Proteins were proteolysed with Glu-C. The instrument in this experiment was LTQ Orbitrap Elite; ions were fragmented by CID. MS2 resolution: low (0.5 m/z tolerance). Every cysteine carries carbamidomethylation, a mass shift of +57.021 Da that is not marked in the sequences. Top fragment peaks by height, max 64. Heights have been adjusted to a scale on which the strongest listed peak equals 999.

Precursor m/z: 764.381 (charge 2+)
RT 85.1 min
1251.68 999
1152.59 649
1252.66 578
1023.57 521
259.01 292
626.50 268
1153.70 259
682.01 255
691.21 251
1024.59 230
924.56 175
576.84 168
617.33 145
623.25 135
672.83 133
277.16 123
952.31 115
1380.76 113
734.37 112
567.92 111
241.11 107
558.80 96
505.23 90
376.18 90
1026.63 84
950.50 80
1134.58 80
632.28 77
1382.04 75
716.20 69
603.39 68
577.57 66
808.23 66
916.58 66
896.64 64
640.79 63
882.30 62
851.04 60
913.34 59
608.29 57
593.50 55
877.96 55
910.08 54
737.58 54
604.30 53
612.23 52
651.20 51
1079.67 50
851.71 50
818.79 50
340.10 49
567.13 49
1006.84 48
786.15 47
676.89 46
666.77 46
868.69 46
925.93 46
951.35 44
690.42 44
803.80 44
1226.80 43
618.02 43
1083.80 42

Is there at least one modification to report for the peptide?
No, there is none to report.

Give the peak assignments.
{"277.16": "y2", "376.18": "y3", "505.23": "y4", "567.92": "b11-H2O++", "576.84": "b11++", "604.30": "y5", "626.50": "b12++", "682.01": "b13-H2O++", "734.37": "b7-H2O", "913.34": "y8", "924.56": "b9", "1023.57": "b10", "1024.59": "b10 isotope", "1026.63": "y9", "1134.58": "b11-H2O", "1152.59": "b11", "1153.70": "b11 isotope", "1251.68": "b12", "1252.66": "b12 isotope", "1380.76": "b13"}

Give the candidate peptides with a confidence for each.
  TTVSLLHGDVEVEE (very high)

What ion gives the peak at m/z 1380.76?
For m/z 1380.76, the assignment is b13: the first 13 residues (TTVSLLHGDVEVE), charge 1+.

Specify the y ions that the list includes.
y2, y3, y4, y5, y8 and y9.